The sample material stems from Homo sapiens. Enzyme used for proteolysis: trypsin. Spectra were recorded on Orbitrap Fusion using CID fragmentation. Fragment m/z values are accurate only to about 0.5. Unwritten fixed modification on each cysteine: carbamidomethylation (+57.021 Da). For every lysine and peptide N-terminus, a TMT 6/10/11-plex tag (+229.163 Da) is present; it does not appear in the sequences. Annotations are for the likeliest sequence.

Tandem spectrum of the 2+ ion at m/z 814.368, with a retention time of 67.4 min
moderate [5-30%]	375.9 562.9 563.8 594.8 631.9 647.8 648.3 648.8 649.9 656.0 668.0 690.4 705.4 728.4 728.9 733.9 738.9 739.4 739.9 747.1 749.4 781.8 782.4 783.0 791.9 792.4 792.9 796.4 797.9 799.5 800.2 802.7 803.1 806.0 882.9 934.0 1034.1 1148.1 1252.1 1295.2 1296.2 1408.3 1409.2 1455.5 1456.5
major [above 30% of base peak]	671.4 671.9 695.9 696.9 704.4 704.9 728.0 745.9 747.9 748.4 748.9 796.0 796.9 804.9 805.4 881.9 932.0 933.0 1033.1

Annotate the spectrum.
y5+ at 594.8; y6+ +T at 695.9; y7+ +W at 881.9; b4+ at 745.9; b5+ +W at 932.0; b6+ +T at 1033.1; b7+ +D at 1148.1; b8+ +M[Oxidation] at 1295.2; b9+ +L at 1408.3; b4-H2O+ at 728.0; p-H2O++ at 805.4; y6+ isotope at 696.9; b4+ isotope at 747.1; y7+ isotope at 882.9; b5+ isotope at 933.0; b6+ isotope at 1034.1; b9+ isotope at 1409.2

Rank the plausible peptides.
NECLWTDM[Oxidation]LSN [99%]

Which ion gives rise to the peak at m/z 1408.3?
The ion at m/z 1408.3 is b9+, corresponding to the first 9 residues (NECLWTDML), charge 1+.